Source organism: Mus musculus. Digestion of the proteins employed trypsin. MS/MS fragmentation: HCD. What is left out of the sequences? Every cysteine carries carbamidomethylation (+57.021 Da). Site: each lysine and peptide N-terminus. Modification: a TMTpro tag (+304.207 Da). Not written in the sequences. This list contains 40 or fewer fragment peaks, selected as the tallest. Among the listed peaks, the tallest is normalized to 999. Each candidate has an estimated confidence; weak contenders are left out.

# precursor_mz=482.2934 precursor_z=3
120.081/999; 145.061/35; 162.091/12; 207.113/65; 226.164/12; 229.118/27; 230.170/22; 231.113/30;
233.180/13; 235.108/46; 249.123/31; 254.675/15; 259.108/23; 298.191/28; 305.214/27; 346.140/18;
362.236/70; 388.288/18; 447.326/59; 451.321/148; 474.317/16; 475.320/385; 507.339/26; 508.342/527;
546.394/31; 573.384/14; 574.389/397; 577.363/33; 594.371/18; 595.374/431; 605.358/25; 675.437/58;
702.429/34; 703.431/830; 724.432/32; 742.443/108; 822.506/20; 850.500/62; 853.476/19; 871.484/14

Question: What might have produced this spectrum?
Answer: GIVEFSGK
Estimated probability: 99%
Also possible: n/a

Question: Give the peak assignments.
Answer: 451.321 is y1, 226.164 is y1++, 508.342 is y2, 254.675 is y2++, 595.374 is y3, 298.191 is y3++, 742.443 is y4, 871.484 is y5, 362.236 is b1, 475.320 is b2, 574.389 is b3, 703.431 is b4, 850.500 is b5, 577.363 is y3-H2O, 724.432 is y4-H2O, 853.476 is y5-H2O, 447.326 is a2, 546.394 is a3, 675.437 is a4, 822.506 is a5, 145.061 is int SG, 207.113 is int FS-CO, 229.118 is int VE, 235.108 is int FS, 120.081 is imm. F, 305.214 is whole tag

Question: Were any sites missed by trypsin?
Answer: There are none.

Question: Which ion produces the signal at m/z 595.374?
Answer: m/z 595.374: y3, the last 3 residues (SGK), charge 1+.